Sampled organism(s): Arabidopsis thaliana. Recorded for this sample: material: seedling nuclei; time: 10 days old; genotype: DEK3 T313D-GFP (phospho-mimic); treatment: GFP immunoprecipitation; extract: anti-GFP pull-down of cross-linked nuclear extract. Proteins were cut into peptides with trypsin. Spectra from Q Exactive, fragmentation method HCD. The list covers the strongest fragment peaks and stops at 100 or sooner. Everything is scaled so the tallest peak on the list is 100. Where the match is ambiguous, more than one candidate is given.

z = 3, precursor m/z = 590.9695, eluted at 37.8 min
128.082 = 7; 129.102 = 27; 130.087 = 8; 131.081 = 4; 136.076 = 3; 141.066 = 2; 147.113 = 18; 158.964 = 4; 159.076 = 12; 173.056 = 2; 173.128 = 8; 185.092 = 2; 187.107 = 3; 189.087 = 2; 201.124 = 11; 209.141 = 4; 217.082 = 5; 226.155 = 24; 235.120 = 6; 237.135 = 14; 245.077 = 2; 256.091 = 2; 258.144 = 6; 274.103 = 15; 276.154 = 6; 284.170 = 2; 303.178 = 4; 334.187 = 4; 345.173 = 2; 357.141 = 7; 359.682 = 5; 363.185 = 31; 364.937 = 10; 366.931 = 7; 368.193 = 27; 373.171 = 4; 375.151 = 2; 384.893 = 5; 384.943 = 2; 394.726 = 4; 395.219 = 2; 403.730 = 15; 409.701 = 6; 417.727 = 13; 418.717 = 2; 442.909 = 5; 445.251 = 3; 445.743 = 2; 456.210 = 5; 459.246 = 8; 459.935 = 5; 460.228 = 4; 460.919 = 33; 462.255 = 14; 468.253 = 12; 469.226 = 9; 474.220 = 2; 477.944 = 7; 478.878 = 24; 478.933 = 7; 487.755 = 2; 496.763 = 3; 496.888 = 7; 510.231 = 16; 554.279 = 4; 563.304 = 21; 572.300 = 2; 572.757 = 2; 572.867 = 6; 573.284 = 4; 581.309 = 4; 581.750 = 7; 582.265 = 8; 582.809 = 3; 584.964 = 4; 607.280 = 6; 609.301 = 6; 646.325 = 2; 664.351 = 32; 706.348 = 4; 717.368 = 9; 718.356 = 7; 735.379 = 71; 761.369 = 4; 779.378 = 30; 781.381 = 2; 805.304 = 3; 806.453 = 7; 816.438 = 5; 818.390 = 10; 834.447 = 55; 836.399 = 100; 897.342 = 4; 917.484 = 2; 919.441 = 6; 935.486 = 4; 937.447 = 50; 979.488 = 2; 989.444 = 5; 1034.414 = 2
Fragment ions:
- 147.11: y1 +K
- 276.15: y2 +E
- 363.19: y3 +S
- 462.26: y4 +V
- 563.30: y5 +T
- 664.35: y6 +T
- 779.38: y7 +D
- 836.40: y8 +G
- 937.45: y9 +T
- 469.23: y9++
- 226.16: b2 +KP
- 735.38: b7
- 368.19: b7++
- 834.45: b8 +V
- 417.73: b8++
- 935.49: b9 +T
- 468.25: b9++
- 496.76: b10++ +G
- 554.28: b11++ +D
- 129.10: y1-H2O
- 130.09: y1-NH3
- 258.14: y2-H2O
- 345.17: y3-H2O
- 761.37: y7-H2O
- 818.39: y8-H2O
- 409.70: y8-H2O++
- 919.44: y9-H2O
- 445.25: b4-NH3
- 717.37: b7-H2O
- 718.36: b7-NH3
- 359.68: b7-NH3++
- 816.44: b8-H2O
- 917.48: b9-H2O
- 459.25: b9-H2O++
- 487.76: b10-H2O++
- 806.45: a8
- 584.96: precursor-H2O+++
- 131.08: internal TG-CO
- 141.07: internal TG-H2O
- 159.08: internal TG
- 173.06: internal GD
- 173.13: internal VT-CO
- 187.11: internal VS
- 189.09: internal DT-CO
- 201.12: internal VT
- 209.14: internal HV-CO
- 217.08: internal DT
- 235.12: internal PH
- 237.14: internal HV
- 256.09: internal TGD-H2O
- 274.10: internal TGD
- 334.19: internal PHV
- 373.17: internal VTGD
- 375.15: internal TGDT
- 607.28: internal PHVTGD
Sequence: KPHVTGDVTGDTTVSEK - near certain
PTMs: none | Theoretical neutral mass: 1769.8796 Da | Explained intensity: 75% | Bonds covered: 11 of 16 | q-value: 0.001 | Observed mass: 1769.887 Da | Residues the ladder does not order: K1-P2, H3-D7